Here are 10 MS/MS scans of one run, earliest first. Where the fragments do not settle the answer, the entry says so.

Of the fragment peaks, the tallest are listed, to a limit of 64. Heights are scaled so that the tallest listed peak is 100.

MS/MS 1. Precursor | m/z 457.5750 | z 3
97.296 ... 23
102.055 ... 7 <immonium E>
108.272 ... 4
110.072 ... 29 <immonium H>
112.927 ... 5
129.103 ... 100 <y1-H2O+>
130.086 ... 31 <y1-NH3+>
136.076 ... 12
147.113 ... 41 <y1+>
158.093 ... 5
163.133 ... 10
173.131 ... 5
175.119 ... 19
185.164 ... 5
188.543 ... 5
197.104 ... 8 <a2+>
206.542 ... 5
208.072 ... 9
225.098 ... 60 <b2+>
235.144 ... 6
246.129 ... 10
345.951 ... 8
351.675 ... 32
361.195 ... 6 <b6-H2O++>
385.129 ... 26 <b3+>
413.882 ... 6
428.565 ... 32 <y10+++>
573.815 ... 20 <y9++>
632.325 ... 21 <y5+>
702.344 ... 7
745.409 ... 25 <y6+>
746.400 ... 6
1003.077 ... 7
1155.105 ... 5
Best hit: SHC(+57.02)LKLEENIK
How sure: 0.99

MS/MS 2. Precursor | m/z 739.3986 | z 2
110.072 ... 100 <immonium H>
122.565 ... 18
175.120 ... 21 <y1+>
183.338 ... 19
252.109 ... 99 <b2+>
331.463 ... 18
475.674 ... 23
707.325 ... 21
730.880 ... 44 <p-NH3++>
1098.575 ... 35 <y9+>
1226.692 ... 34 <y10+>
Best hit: HNKTQTILFYGR
How sure: 0.90

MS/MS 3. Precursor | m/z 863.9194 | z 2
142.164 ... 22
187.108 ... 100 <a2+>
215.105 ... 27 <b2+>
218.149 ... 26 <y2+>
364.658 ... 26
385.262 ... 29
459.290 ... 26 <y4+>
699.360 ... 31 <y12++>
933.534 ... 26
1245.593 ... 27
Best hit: DVDSAYM(+15.99)NKVELQAK
How sure: 0.90

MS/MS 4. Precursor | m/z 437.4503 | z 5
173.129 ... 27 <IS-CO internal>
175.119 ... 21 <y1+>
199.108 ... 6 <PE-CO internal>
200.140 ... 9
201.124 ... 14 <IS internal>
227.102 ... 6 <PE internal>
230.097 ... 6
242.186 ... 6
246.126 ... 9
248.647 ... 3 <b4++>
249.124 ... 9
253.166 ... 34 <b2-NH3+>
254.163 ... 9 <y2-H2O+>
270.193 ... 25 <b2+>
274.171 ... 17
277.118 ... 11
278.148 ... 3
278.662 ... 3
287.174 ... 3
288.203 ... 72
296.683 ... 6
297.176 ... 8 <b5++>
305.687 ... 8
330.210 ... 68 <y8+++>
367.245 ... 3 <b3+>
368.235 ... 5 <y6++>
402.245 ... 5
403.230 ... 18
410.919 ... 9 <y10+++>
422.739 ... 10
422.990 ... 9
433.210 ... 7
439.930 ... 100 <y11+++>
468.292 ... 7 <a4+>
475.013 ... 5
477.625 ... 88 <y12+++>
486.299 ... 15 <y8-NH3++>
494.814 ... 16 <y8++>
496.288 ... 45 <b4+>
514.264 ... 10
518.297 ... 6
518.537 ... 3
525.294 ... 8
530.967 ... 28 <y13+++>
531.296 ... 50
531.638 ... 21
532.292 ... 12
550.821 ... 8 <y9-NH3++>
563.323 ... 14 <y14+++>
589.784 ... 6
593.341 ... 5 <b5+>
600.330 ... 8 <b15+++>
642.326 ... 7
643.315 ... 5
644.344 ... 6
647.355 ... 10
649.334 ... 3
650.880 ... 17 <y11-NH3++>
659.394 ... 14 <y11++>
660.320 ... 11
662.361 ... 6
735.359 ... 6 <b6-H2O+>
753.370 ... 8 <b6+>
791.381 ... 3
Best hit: LRPEPC(+57.02)ISLEPRPRPLPR
How sure: 0.99

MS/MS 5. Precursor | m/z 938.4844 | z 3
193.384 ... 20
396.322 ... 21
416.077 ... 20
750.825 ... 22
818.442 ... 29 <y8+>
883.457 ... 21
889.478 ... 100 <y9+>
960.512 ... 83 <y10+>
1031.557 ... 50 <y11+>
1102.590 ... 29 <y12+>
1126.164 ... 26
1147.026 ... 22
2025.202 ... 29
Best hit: IIHKTFVEVDENGTQAAAATGAVVSER
How sure: 0.60

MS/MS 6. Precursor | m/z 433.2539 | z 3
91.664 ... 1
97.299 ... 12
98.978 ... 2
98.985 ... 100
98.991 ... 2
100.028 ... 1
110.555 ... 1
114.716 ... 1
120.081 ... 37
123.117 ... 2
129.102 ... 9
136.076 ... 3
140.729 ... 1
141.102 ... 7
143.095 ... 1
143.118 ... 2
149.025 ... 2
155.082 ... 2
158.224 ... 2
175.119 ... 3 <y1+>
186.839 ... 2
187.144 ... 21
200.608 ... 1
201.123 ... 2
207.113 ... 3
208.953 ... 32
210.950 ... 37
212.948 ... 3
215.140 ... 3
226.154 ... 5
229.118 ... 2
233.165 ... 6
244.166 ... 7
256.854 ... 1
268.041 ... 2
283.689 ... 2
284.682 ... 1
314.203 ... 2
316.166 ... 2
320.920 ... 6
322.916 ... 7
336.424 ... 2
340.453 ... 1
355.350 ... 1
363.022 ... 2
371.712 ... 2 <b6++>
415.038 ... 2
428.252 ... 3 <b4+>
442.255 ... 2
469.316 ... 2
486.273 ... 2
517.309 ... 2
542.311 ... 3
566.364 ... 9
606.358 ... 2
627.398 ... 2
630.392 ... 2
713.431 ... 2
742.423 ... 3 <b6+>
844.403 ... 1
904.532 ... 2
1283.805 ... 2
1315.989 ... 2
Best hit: KEGIKWQRPR
How sure: 0.85

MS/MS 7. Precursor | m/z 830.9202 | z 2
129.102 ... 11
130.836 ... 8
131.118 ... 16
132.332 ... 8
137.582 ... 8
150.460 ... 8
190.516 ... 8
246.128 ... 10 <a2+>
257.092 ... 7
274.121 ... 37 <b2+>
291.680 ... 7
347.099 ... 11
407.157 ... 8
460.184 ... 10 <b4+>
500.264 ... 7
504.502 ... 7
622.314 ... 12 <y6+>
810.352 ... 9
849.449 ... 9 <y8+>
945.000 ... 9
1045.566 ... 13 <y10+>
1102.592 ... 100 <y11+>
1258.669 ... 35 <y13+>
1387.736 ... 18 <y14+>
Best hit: LC(+57.02)EGVGPVNISVSSSR
How sure: 0.90

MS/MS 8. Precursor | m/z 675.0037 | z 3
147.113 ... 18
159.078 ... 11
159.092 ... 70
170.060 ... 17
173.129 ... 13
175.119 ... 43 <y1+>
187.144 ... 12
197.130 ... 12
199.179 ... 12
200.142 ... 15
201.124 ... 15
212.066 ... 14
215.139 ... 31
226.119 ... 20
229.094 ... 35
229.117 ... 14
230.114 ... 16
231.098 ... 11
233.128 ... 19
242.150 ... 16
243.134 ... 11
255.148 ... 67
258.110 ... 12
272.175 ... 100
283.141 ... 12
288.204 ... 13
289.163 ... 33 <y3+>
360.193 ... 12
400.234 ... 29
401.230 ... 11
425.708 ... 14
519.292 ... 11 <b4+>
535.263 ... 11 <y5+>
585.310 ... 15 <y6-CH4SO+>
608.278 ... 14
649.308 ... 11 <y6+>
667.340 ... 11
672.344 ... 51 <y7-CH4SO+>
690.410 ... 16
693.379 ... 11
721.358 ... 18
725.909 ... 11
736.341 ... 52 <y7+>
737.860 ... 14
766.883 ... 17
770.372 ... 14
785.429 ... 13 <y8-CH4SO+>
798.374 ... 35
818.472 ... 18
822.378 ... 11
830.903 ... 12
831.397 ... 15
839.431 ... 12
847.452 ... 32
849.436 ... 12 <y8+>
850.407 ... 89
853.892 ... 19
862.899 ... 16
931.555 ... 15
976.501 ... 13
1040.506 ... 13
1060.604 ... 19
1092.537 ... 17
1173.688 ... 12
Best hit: YNKLYTVEYLSNM(+15.99)VGGR
How sure: 0.90

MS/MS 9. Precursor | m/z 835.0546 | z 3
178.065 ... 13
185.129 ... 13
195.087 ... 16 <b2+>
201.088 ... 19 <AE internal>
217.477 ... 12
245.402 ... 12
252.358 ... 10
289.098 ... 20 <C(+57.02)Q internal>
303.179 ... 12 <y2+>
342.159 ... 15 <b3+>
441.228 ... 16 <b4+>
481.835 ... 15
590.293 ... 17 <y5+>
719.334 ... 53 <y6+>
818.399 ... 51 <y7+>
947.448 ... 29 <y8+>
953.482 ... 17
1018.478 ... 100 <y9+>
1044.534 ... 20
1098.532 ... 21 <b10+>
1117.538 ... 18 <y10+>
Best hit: GHFVAQDTLEC(+57.02)QVAEVETGEQR
How sure: 0.99

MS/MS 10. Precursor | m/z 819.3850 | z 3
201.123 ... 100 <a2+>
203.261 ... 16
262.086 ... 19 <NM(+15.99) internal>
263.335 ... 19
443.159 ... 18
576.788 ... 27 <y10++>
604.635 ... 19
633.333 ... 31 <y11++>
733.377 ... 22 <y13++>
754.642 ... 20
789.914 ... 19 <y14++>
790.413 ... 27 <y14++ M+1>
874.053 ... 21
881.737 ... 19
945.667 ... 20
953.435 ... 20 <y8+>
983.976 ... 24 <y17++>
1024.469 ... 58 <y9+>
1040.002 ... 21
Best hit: DLNM(+15.99)DC(+57.02)IIAEIKAQYDDVASR
How sure: 0.90

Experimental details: Proteolysis was carried out with trypsin. MS used: Q Exactive.